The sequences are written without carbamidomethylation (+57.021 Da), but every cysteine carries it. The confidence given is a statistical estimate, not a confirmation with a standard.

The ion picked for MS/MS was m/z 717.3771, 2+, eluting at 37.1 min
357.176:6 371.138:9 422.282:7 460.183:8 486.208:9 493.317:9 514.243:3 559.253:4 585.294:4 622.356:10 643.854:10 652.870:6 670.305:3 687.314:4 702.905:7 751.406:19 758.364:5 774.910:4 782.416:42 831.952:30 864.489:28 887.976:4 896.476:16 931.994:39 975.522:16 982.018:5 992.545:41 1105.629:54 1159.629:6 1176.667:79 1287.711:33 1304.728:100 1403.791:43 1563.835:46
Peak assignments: none
Match: none found
Precursor neutral mass: 1432.740 Da

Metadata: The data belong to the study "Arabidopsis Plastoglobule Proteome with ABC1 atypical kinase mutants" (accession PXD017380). The biological source of the sample is Arabidopsis thaliana. Sample conditions: strain: Col-0; time: 2.5 weeks growth; medium: soil, 16 hour photoperiod. Peptides were produced with trypsin as the protease. The spectra were recorded on Q Exactive.